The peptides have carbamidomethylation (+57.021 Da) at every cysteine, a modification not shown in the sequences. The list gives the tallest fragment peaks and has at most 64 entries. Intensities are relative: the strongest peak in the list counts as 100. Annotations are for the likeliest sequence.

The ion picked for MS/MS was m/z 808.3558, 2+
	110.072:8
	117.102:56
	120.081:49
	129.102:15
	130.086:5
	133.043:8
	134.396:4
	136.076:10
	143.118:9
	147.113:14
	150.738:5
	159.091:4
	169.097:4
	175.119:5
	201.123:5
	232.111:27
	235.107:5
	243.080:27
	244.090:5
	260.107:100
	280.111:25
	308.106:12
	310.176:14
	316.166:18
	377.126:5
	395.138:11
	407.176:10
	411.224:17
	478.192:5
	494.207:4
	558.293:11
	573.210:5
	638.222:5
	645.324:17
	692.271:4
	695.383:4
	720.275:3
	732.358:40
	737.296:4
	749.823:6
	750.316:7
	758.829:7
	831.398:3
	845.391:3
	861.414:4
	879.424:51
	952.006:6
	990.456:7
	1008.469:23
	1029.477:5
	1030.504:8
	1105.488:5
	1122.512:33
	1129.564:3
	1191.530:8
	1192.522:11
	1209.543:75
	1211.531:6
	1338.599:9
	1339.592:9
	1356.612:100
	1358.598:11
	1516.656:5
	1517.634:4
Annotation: 147.11 y1 | 310.18 y2 | 411.22 y3 | 558.29 y4 | 645.32 y5 | 732.36 y6 | 879.42 y7 | 1008.47 y8 | 1122.51 y9 | 1209.54 y10 | 1356.61 y11 | 1516.66 y12 | 758.83 y12^2 | 260.11 b2 | 407.18 b3 | 494.21 b4 | 737.30 b6 | 129.10 y1-H2O | 130.09 y1-NH3 | 861.41 y7-H2O | 990.46 y8-H2O | 1105.49 y9-NH3 | 1191.53 y10-H2O | 1192.52 y10-NH3 | 1338.60 y11-H2O | 1339.59 y11-NH3 | 749.82 y12-H2O^2 | 750.32 y12-NH3^2 | 232.11 a2 | 235.11 internal FS | 280.11 internal CF-CO | 308.11 internal CF | 377.13 internal CFS-H2O | 395.14 internal CFS | 478.19 internal FSNE | 120.08 Imm-F | 133.04 Imm-C(cam) | 136.08 Imm-Y
Interpretation: VCFSNEFSSFTYK, probability 0.99
Modified residues: only the fixed ones
Formula: C74H102N16O23S
Precursor error: -3.3 ppm
Bonds covered: 12 of 12
Observed mass: 1614.697 Da
Order not shown by the fragments: none

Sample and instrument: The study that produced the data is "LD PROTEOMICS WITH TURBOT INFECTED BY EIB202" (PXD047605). The sample is from Scophthalmus maximus. The sample: material: liver lipid droplets; time: 48 hours post-injection; treatment: PBS injection (control). The protease here was trypsin. MS2 spectra: HCD, acquired on Q Exactive HF.